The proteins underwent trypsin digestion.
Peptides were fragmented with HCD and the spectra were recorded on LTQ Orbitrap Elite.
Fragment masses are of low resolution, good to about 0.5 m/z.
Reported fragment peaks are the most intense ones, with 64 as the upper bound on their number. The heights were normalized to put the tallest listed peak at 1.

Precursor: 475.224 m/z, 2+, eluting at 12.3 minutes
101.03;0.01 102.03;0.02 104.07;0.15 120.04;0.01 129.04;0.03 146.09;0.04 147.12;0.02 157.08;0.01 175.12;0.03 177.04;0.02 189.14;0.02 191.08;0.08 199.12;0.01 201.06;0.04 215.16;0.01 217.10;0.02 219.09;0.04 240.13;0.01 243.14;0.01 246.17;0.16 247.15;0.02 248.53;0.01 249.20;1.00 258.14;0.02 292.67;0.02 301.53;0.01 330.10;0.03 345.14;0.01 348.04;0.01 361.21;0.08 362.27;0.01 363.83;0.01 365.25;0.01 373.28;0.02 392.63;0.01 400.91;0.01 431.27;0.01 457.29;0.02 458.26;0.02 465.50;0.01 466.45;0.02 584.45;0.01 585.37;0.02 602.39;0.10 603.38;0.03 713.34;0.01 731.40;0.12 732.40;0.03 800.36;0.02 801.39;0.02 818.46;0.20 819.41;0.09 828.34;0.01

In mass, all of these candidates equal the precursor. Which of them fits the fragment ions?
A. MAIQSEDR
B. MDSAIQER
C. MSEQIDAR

C - MSEQIDAR.

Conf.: 0.99
Annotation: [(175.12, "y1 +R"), (246.17, "y2 +A"), (361.21, "y3 +D"), (602.39, "y5 +QI"), (731.40, "y6 +E"), (818.46, "y7 +S"), (219.09, "b2 +MS"), (585.37, "y5-NH3"), (800.36, "y7-H2O"), (201.06, "b2-H2O"), (330.10, "b3-H2O"), (191.08, "a2"), (466.45, "p-H2O(2+)"), (362.27, "y3 13C"), (603.38, "y5 13C"), (732.40, "y6 13C"), (819.41, "y7 13C")]